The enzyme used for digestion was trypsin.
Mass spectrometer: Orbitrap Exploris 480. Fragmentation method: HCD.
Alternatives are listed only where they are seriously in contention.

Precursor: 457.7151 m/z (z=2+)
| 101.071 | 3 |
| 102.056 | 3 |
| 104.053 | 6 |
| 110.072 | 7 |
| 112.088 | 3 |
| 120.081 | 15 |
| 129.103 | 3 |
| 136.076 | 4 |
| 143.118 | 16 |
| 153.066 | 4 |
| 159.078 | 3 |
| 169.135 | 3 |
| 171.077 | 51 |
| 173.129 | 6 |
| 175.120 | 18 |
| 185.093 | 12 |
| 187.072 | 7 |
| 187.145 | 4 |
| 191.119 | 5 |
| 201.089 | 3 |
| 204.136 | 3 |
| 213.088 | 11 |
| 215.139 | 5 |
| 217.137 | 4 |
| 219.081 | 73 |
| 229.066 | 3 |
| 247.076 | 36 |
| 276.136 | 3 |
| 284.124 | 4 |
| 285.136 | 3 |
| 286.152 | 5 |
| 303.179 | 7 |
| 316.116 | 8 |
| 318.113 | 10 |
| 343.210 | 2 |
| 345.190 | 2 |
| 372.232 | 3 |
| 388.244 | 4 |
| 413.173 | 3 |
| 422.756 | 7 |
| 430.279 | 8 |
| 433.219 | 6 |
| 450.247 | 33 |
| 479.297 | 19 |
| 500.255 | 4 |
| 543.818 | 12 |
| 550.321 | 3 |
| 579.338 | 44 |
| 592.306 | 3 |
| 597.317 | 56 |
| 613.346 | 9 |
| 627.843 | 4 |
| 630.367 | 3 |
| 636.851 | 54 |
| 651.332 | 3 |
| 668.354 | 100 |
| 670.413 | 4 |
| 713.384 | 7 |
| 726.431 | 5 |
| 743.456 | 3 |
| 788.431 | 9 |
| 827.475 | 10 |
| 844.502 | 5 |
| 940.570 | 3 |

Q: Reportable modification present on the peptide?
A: No, none.

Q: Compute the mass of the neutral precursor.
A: 913.416 Da, obtained as 2 × (m/z − 1.00728).

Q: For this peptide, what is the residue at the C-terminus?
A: Arginine, R.

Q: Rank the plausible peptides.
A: DMAFFQR - 99%

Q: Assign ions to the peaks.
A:
- y5, 668.354
- a2, 219.081
- y4, 597.317
- b2, 247.076
- y3, 450.247
- y1, 175.120
- immonium F, 120.081
- b3, 318.113
- y2, 303.179
- immonium M, 104.053
- y3-NH3, 433.219
- y2-NH3, 286.152
- immonium R-NH3, 112.088
- y5-NH3, 651.332
- immonium Q, 101.071
- internal-FQ, 276.136
- b2-H2O, 229.066

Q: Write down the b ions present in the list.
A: b2 and b3.

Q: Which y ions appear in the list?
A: y1, y2, y3, y4 and y5.

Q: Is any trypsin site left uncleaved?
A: The peptide contains none.

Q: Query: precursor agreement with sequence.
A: From the calculated m/z, 457.7131, an error of +4.4 ppm follows.